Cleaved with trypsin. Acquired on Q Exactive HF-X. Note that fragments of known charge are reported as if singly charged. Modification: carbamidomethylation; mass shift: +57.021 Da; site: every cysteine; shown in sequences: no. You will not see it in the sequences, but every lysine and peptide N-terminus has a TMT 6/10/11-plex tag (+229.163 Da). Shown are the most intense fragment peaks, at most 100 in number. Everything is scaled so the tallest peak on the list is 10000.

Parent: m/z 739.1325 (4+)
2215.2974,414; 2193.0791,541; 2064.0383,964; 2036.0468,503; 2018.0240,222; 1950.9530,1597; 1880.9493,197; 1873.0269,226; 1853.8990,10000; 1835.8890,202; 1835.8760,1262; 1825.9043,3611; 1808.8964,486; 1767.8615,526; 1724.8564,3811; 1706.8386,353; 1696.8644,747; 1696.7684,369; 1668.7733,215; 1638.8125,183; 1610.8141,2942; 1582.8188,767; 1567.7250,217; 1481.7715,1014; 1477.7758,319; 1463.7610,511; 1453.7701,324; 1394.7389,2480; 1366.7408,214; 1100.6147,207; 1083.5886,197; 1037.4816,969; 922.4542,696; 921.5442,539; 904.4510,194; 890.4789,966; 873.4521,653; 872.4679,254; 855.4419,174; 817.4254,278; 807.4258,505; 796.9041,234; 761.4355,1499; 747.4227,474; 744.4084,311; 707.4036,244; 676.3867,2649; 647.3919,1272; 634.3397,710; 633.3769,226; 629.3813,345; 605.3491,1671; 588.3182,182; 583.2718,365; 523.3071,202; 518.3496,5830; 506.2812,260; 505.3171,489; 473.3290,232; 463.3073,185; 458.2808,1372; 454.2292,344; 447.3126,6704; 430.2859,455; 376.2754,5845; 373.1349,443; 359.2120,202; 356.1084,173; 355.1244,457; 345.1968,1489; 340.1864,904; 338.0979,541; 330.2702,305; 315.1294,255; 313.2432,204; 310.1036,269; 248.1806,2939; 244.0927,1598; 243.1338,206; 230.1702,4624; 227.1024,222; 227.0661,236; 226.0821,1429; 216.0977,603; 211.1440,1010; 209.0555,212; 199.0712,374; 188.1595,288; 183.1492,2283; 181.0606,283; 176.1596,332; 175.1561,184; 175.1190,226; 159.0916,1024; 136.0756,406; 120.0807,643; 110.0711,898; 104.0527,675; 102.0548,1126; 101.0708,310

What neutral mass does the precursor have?
Evaluating 4 × (m/z − 1.00728) gives 2952.501 Da.

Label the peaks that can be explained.
y1+ +K 376.2754, y2+ +A 447.3126, y3+ +A 518.3496, y4+ +E 647.3919, y5+ +N 761.4355, y6+ +E 890.4789, y8+ +PI 1100.6147, b1+ +D 345.1968, b2+ +I 458.2808, b3+ +F 605.3491, b4+ +A 676.3867, b5+ +M 807.4258, b6+ +D 922.4542, b7+ +D 1037.4816, b8+ +K 1394.7389, b9+ +S 1481.7715, b10+ +E 1610.8141, b11+ +N 1724.8564, b12+ +E 1853.8990, b13+ +P 1950.9530, b14+ +I 2064.0383, b15+ +E 2193.0791, y4-H2O+ 629.3813, y5-NH3+ 744.4084, y6-H2O+ 872.4679, y6-NH3+ 873.4521, y8-NH3+ 1083.5886, b6-H2O+ 904.4510, b9-H2O+ 1463.7610, b10-H2O++ 796.9041, b11-H2O+ 1706.8386, b12-H2O+ 1835.8890, a2+ 430.2859, a8+ 1366.7408, a9+ 1453.7701, a10+ 1582.8188, a11+ 1696.8644, a12+ 1825.9043, a14+ 2036.0468, int. PI-CO 183.1492, int. PI 211.1440, int. EN-CO 216.0977, int. EN-H2O 226.0821, int. EP 227.1024, int. IE 243.1338, int. EN 244.0927, int. NEA 315.1294, int. EPI 340.1864, int. ENE-H2O 355.1244, int. ENE 373.1349, int. NEPI 454.2292, int. PIENE 583.2718, int. DDK 588.3182, imm E 102.0548, imm M 104.0527, imm F 120.0807, whole tag 230.1702

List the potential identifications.
1) DIFAMDDKSENEPIENEAAK: confident, 99%